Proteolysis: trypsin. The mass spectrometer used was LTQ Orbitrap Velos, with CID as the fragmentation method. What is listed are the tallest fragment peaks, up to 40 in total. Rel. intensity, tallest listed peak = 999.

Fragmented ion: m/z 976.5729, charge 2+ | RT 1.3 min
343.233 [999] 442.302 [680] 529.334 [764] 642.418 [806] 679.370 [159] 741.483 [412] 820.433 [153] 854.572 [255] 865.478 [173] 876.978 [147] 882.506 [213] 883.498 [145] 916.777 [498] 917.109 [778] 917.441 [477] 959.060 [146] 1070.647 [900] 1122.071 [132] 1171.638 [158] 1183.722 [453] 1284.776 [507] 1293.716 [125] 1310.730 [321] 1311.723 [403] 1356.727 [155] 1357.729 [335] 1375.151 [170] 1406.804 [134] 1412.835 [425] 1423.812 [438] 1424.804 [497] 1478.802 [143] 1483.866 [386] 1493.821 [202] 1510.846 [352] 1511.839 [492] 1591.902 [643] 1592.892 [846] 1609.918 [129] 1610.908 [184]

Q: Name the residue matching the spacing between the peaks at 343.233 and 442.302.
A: The peaks are 99.069 apart, matching valine (V) with residue mass 99.068.

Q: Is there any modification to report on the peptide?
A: No modification to report.

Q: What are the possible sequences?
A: LQNLAQTLSELVLSVPVK
Confidence: 0.99

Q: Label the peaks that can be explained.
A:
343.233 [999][y3] 442.302 [680][y4] 529.334 [764][y5] 642.418 [806][y6] 679.370 [159][?] 741.483 [412][y7] 820.433 [153][?] 854.572 [255][y8] 865.478 [173][b8-NH3] 876.978 [147][?] 882.506 [213][b8] 883.498 [145][?] 916.777 [498][?] 917.109 [778][?] 917.441 [477][?] 959.060 [146][?] 1070.647 [900][y10] 1122.071 [132][?] 1171.638 [158][?] 1183.722 [453][y11] 1284.776 [507][y12] 1293.716 [125][b12-NH3] 1310.730 [321][b12] 1311.723 [403][b12 13C] 1356.727 [155][?] 1357.729 [335][?] 1375.151 [170][?] 1406.804 [134][?] 1412.835 [425][y13] 1423.812 [438][b13] 1424.804 [497][b13 13C] 1478.802 [143][?] 1483.866 [386][y14] 1493.821 [202][b14-NH3] 1510.846 [352][b14] 1511.839 [492][b14 13C] 1591.902 [643][b15-H2O] 1592.892 [846][b15-NH3] 1609.918 [129][b15] 1610.908 [184][b15 13C]

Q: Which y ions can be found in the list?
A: y3, y4, y5, y6, y7, y8, y10, y11, y12, y13 and y14.

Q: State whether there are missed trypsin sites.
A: The peptide contains none.

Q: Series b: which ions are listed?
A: b8, b12, b13, b14 and b15.

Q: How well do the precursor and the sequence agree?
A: Computed m/z 976.5750, giving -2.1 ppm error.